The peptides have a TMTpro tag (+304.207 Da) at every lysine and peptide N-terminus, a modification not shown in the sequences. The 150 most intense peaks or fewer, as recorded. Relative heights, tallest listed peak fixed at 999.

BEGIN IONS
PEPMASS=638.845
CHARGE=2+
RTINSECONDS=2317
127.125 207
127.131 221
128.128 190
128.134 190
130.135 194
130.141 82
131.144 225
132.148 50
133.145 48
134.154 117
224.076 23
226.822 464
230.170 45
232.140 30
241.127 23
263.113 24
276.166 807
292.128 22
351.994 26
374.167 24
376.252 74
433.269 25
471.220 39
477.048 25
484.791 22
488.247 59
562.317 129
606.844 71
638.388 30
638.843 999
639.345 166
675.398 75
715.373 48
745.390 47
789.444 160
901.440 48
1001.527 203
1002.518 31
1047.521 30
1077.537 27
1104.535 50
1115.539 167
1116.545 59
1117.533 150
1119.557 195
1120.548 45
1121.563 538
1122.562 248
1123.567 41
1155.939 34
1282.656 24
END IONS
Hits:
1) AGQ(deam)LNPDTR, probability 50%
2) AGQ(deam)INPDTR, probability 50%
Leucine and isoleucine cannot be told apart here.
Ions assigned (best match): 276.166 y2+ +TR | 488.247 y4+ +PD | 715.373 y6+ +LN | 901.440 y8+ +GQ(deam) | 376.252 b1+ +A | 433.269 b2+ +G | 562.317 b3+ +Q(deam) | 675.398 b4+ +L | 789.444 b5+ +N | 1001.527 b7+ +PD | 374.167 y3-NH3+ | 471.220 y4-NH3+ | 638.843 prec++ | 127.125 reporter ion | 127.131 reporter ion | 128.128 reporter ion | 128.134 reporter ion | 130.135 reporter ion | 130.141 reporter ion | 131.144 reporter ion | 132.148 reporter ion | 133.145 reporter ion | 134.154 reporter ion | 639.345 prec++ M+1

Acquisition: The digest was prepared with trypsin. Instrument = Orbitrap Fusion Lumos.